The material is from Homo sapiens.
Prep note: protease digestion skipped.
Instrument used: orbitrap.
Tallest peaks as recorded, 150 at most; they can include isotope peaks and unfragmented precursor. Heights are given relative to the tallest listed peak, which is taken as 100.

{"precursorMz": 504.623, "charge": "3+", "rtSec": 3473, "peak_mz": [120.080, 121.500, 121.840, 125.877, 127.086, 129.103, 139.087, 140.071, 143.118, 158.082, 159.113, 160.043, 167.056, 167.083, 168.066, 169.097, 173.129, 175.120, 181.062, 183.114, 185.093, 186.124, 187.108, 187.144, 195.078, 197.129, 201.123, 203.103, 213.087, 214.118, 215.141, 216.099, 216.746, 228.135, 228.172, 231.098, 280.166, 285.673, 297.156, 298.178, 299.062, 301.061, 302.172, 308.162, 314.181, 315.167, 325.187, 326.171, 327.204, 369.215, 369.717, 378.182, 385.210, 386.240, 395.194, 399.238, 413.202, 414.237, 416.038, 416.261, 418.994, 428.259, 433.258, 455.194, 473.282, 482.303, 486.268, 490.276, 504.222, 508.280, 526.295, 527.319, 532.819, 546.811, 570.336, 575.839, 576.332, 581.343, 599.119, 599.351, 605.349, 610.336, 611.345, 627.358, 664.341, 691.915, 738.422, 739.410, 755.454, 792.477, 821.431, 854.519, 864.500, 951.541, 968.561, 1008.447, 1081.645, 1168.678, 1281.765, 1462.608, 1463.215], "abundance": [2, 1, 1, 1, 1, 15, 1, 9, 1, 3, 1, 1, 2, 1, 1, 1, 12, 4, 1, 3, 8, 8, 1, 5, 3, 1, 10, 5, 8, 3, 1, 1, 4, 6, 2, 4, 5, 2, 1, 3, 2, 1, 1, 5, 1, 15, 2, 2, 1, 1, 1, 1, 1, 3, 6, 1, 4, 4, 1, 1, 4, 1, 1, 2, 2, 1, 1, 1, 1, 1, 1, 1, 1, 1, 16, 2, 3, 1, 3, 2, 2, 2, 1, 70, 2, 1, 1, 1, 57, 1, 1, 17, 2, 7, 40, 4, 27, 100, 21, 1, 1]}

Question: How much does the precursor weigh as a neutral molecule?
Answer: First m/z − 1.00728, then × 3: 1510.847 Da.

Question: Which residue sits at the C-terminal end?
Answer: Arginine, written R.

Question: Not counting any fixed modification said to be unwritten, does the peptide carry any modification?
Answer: No, nothing to report.

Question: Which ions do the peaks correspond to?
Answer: 175.120: y1; 416.261: y3; 473.282: y4; 570.336: y5; 285.673: y5++; 627.358: y6; 314.181: y6++; 755.454: y7; 854.519: y8; 968.561: y9; 1081.645: y10; 1168.678: y11; 1281.765: y12; 691.915: y13++; 231.098: b2; 605.349: b12++; 399.238: y3-NH3; 610.336: y6-NH3; 738.422: y7-NH3; 369.717: y7-NH3++; 951.541: y9-NH3; 532.819: y10-NH3++; 575.839: y11-H2O++; 576.332: y11-NH3++; 213.087: b2-H2O; 326.171: b3-H2O; 413.202: b4-H2O; 526.295: b5-H2O; 739.410: b7-H2O; 203.103: a2; 173.129: int(IS-CO); 183.114: int(IS-H2O); 186.124: int(KG); 187.144: int(TI-CO); 197.129: int(TI-H2O); 201.123: int(IS); 214.118: int(NV); 215.141: int(TI); 228.135: int(LN); 228.172: int(VK); 297.156: int(SLN-H2O); 302.172: int(TIS); 315.167: int(SLN); 325.187: int(GPGL); 327.204: int(LNV); 414.237: int(SLNV); 611.345: y6-NH3 13C

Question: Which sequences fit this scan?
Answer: ETISLNVKGPGLQR (0.99)